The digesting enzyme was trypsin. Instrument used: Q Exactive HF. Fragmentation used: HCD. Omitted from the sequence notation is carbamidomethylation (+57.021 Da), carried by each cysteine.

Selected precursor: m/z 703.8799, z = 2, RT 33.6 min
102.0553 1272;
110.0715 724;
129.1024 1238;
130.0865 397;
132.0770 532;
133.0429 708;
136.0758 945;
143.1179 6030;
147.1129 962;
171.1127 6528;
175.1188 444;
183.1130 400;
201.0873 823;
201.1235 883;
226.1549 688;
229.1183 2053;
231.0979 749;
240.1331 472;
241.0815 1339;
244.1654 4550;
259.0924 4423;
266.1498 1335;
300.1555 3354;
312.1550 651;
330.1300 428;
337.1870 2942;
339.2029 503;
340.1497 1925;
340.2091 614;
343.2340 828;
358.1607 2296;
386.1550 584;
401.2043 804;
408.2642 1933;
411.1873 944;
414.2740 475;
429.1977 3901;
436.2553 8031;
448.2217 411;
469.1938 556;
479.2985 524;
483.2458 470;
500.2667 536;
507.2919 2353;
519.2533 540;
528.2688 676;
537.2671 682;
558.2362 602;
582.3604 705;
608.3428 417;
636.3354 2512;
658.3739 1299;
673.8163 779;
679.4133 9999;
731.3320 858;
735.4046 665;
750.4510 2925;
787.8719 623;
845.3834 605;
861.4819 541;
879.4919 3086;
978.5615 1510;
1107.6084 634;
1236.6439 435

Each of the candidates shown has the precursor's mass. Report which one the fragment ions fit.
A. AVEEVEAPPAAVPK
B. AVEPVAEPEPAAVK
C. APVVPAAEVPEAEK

A fits best.

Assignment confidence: 0.99
Assignments: 147.1129 [y1]; 244.1654 [y2]; 343.2340 [y3]; 414.2740 [y4]; 582.3604 [y6]; 679.4133 [y7]; 340.2091 [y7(2+)]; 750.4510 [y8]; 879.4919 [y9]; 978.5615 [y10]; 1107.6084 [y11]; 1236.6439 [y12]; 171.1127 [b2]; 300.1555 [b3]; 429.1977 [b4]; 528.2688 [b5]; 129.1024 [y1-18]; 130.0865 [y1-17]; 226.1549 [y2-18]; 861.4819 [y9-18]; 411.1873 [b4-18]; 143.1179 [a2]; 401.2043 [a4]; 201.0873 [internal-EA]; 201.1235 [internal-VE-28]; 229.1183 [internal-VE]; 231.0979 [internal-EE-28]; 240.1331 [internal-PAA]; 241.0815 [internal-EE-18]; 259.0924 [internal-EE]; 266.1498 [internal-APP]; 337.1870 [internal-APPA]; 339.2029 [internal-PAAV]; 340.1497 [internal-VEE-18]; 358.1607 [internal-VEE]; 436.2553 [internal-PPAAV]; 102.0553 [imm(E)]